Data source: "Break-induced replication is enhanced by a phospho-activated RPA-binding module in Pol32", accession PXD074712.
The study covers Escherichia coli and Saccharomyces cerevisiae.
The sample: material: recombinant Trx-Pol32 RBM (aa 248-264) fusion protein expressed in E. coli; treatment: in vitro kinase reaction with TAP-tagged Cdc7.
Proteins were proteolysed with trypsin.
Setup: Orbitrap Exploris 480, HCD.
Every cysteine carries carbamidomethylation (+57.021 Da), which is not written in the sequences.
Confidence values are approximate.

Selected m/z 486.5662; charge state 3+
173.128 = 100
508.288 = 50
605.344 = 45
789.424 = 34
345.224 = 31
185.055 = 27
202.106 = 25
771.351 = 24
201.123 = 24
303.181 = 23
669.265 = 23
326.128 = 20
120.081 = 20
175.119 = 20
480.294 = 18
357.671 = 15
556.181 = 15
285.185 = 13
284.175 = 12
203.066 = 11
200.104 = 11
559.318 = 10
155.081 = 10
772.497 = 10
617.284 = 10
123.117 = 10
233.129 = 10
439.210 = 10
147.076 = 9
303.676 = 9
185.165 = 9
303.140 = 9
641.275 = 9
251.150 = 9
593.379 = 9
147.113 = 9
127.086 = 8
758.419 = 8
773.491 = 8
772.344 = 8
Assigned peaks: y1 +R 175.119, y3 +GI 345.224, y4 +Y 508.288, y5 +P 605.344, y7 +PS 789.424, b5 556.181, b6 +L 669.265, b6-H2O 2+ 326.128, a2 203.066, a6 641.275, internal-GMHL 439.210
Best hit: DDGMHLPSPYGIR - 99%
Modified residues: none
Formula: C63H96N18O20S
Intensity explained: 36%
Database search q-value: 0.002
From protein: Aerobic glycerol-3-phosphate dehydrogenase (glpD, P13035)
Position in protein: 215-227
Organism: Escherichia coli
Order not fixed by the main ion series: D1-H5, P7-S8, G11-I12